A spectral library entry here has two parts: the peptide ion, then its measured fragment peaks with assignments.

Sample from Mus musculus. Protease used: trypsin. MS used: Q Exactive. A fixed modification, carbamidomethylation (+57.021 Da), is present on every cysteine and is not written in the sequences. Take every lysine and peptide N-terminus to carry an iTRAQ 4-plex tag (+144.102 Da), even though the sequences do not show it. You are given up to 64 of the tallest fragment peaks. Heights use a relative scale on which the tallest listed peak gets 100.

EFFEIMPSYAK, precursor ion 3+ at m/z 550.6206
102.055(3) imm. E; 104.053(14) imm. M; 112.112(2); 120.081(44) imm. F;
136.076(24) imm. Y; 145.108(7) intact tag; 157.097(10) internal PS-CO; 166.086(3);
167.082(6) internal PS-H2O; 175.119(5); 183.149(3); 185.092(9) internal PS;
211.144(2); 212.103(3); 223.107(2); 228.183(2);
246.156(5) a1; 246.193(3); 255.134(4); 269.150(4);
274.152(15) b1; 289.210(2); 291.214(43) y1; 297.144(3);
330.144(3) internal PSY-H2O; 348.154(2) internal PSY; 355.204(11) y5 2+; 362.252(30) y2;
378.247(36); 404.300(4); 412.172(2); 421.220(19) b2;
443.274(2); 475.264(2); 493.272(10); 507.307(2) y3-H2O;
525.315(38) y3; 533.288(3); 540.294(11) a3; 547.337(2);
567.289(2); 568.289(24) b3; 589.368(2); 592.322(2);
594.336(5) y4-H2O; 612.347(36) y4; 621.337(3); 622.333(11);
640.343(9); 662.364(12); 669.338(10) a4; 688.378(3);
691.390(5) y5-H2O; 695.327(4); 696.330(4); 697.332(100) b4;
707.397(2); 708.397(3); 709.401(43) y5; 751.282(2);
782.421(3) a5; 810.416(26) b5; 828.438(3); 956.506(2)
Reliability: confident, 99%

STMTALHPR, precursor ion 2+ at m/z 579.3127
110.071(24) imm. H; 112.087(4) imm. R-NH3; 145.109(32) intact tag; 157.108(4) y1-H2O;
158.093(9) y1-NH3; 163.118(5); 175.119(47) y1; 179.064(10);
182.072(4); 204.146(13) a1; 232.141(21) b1; 255.145(19) y2-NH3;
272.171(28) y2; 282.167(7); 291.215(14); 306.162(4);
315.178(4) b2-H2O; 331.187(4); 333.189(8) b2; 348.236(13);
387.197(4); 387.734(7); 392.204(10) y3-NH3; 409.231(8) y3;
420.202(4); 436.234(5) a3; 447.260(4); 456.264(5);
464.230(6) b3; 503.258(17); 522.314(6) y4; 547.267(10) b4-H2O;
565.278(6) b4; 570.309(4) p-H2O 2+; 570.804(4) p-NH3 2+; 593.351(12) y5;
618.305(13) b5-H2O; 626.325(4); 636.315(19) b5; 654.269(10);
663.322(6); 678.357(4); 694.400(23) y6; 742.356(7);
749.399(13) b6; 774.457(4); 776.408(10); 782.326(5);
825.439(18) y7; 851.368(9); 875.477(15); 876.542(6);
877.477(9); 882.461(4); 925.385(7); 926.486(28) y8;
948.389(4); 969.498(6); 995.507(8); 996.503(10);
1012.412(25); 1012.533(38); 1013.522(100); 1014.424(16)
Reliability: confident, 99%

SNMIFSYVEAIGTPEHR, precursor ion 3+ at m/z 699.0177
102.055(5) imm. E; 110.071(8) imm. H; 120.081(15) imm. F; 136.076(94) imm. Y;
157.134(6); 175.119(32) y1; 201.087(5) internal EA; 201.124(4) internal VE-CO;
217.097(10); 223.108(6) internal SY-CO; 229.118(15) internal VE; 235.144(8) internal YV-CO;
251.102(4) internal SY; 252.145(8); 263.139(5) internal YV; 269.640(7) y4 2+;
291.215(4); 295.151(12) y2-NH3; 295.658(4); 300.155(4) internal VEA;
312.178(46) y2; 339.669(4) y6-H2O 2+; 346.184(14) b2; 364.162(4) internal PEH;
369.193(3); 401.226(4); 403.703(18); 412.708(7);
441.221(3) y3; 449.230(25) a3; 476.222(4); 477.225(93) b3;
485.234(8); 521.247(14) y4-NH3; 538.273(39) y4; 562.314(14) a4;
589.308(4); 590.309(95) b4; 595.293(4); 639.321(13) y5;
652.315(6); 661.304(4); 678.332(13) y6-H2O; 679.323(8) y6-NH3;
696.342(100) y6; 709.383(4) a5; 737.378(47) b5; 791.418(4) y7-H2O;
792.405(4) y7-NH3; 796.415(4) a6; 805.400(4); 806.399(90) b6-H2O;
809.427(37) y7; 824.410(42) b6; 880.464(37) y8; 941.469(5);
959.476(7) a7; 969.462(38) b7-H2O; 987.473(18) b7; 991.496(9) y9-H2O;
1009.506(38) y9; 1086.543(7) b8; 1108.577(8) y10; 1215.578(4) b9
Reliability: confident, 99%